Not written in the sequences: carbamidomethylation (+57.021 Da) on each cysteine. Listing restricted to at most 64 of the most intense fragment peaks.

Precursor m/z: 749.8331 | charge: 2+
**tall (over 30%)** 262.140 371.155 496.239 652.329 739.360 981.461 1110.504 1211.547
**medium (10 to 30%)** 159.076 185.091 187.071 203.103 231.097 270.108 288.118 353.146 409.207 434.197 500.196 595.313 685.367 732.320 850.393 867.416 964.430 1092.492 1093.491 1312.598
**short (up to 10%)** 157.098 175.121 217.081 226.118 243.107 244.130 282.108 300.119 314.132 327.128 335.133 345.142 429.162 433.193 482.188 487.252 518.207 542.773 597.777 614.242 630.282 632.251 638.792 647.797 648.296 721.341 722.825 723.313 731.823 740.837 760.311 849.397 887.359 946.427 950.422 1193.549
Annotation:
y9	981.461
y4	496.239
y7	739.360
y10	1110.504
y6	652.329
y11	1211.547
y2	262.140
b4-H2O	371.155
b2	187.071
y3	409.207
y8-NH3	850.393
y8	867.416
b3	288.118
int(TT-H2O)	185.091
b5-H2O	500.196
a7	732.320
y9-NH3	964.430
y10-H2O iso1	1093.491
b3-H2O	270.108
y5	595.313
y10-H2O	1092.492
int(TT)	203.103
y12	1312.598
a2	159.076
int(TE)	231.097
b7	760.311
b5	518.207
b6	632.251
y12-NH3(2+)	648.296
y2-H2O	244.130
int(GV)	157.098
int(NQ)	243.107
y11-H2O	1193.549
int(TEN-H2O)	327.128
int(DT)	217.081
b6-H2O	614.242
y12-H2O(2+)	647.797
int(TEN)	345.142
Peptide candidates:
- ADTTENQSGVSFDK (confidence 99%)
PTMs: none
Elemental formula: C61H95N17O27
Calculated mass: 1497.6583 Da
Precursor mass error: -4.5 ppm
Explained intensity: 81%
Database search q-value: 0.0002
Order not fixed by the main ion series: A1-D2, D13-K14

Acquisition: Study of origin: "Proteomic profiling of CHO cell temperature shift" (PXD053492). Source species: Cricetulus griseus. Experimental condition: strain: CHO-K1 (monoclonal antibody producing); material: cells; medium: SFM-II; treatment: temperature shift to 31 °C. Protease: trypsin. Mass spectrometer Orbitrap Eclipse, fragmentation HCD.